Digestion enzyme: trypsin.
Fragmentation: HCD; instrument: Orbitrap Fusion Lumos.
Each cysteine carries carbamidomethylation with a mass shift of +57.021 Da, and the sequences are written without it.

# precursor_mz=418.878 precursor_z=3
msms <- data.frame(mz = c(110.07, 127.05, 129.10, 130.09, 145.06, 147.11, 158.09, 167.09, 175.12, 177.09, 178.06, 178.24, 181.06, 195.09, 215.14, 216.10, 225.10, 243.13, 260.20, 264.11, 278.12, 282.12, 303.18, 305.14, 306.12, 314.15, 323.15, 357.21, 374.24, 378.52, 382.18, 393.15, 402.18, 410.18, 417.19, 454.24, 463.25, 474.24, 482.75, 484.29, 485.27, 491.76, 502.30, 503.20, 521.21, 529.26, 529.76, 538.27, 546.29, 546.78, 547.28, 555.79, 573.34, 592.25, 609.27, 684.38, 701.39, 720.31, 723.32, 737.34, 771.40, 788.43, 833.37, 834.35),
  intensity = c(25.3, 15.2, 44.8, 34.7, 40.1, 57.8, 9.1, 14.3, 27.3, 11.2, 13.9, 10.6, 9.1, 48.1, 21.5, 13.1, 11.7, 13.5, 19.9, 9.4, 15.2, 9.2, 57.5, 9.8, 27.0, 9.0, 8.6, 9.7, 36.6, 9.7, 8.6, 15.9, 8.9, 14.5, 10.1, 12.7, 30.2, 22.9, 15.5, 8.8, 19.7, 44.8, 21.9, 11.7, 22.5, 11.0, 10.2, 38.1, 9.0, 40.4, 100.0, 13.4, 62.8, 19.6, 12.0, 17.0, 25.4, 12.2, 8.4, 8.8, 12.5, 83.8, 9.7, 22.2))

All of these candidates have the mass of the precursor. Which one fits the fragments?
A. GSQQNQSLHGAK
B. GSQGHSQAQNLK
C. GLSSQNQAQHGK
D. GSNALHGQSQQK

Candidate B. Matched fragment ions of the b and y series: 4 for A, 11 for B, 1 for C and 4 for D.

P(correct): 0.99
Ion assignments:
110.07,imm H
127.05,b2-H2O
129.10,y1-H2O
130.09,y1-NH3
145.06,b2
147.11,y1
167.09,int(GH-CO)
195.09,int(GH)
216.10,int(SQ)
225.10,b5-H2O++
260.20,y2
264.11,int(GHS-H2O)
282.12,int(GHS)
314.15,int(AQN)
323.15,int(QGH)
357.21,y3-NH3
374.24,y3
410.18,int(SQGH)
454.24,y8-H2O++
463.25,y8++
482.75,y9-H2O++
484.29,y4-H2O
485.27,y4-NH3
491.76,y9++
502.30,y4
546.78,y10-H2O++
547.28,y10-NH3++
555.79,y10++
573.34,y5
701.39,y6
771.40,y7-NH3
788.43,y7